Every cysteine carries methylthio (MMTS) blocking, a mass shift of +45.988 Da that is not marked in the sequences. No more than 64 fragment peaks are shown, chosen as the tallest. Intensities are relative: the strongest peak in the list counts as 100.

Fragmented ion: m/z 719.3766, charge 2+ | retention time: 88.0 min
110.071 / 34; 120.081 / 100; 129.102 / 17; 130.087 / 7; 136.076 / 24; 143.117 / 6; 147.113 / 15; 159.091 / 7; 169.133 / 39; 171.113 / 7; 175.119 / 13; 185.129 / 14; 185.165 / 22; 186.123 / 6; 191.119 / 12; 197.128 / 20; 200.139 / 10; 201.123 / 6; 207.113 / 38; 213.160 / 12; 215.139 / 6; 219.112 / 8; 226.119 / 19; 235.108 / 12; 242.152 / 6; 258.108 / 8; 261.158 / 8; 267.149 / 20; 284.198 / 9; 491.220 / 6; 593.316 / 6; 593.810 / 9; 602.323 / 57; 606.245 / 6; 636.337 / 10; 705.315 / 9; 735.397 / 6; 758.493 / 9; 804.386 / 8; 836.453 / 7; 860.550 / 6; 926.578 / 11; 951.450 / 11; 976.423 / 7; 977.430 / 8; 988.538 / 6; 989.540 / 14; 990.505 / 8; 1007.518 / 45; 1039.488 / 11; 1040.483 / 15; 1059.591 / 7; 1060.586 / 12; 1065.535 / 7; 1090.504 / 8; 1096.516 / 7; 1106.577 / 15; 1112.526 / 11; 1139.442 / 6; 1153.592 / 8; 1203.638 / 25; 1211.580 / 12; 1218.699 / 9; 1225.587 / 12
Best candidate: SFPVGNTVFDLNK 0.99
Molecular formula: C66H100N16O20 | Monoisotopic mass: 1436.7300 Da | Intensity explained: 48% | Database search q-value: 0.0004 | Protein: Apolipoprotein B-100 (Apob, Q7TMA5) | Location: 3763-3775 | Species: Rattus norvegicus | Precursor neutral mass: 1436.739 Da
Assigned peaks: {"imm F": 120.081, "y1-H2O+": 129.102, "y1-NH3+": 130.087, "y1+": 147.113, "internal PV-CO": 169.133, "internal PV": 197.128, "internal TV": 201.123, "a2+": 207.113, "b2+": 235.108, "y2+": 261.158, "y11-H2O++": 593.316, "y11-NH3++": 593.810, "y11++": 602.323, "y5+": 636.337, "y7+": 836.453, "y9+": 1007.518, "y10+": 1106.577, "y11+": 1203.638}

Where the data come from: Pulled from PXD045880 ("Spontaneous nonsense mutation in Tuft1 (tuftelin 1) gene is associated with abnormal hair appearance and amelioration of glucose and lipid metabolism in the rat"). This sample is of Rattus norvegicus origin. Proteins were digested with trypsin. Instrument: Orbitrap Exploris 480, HCD.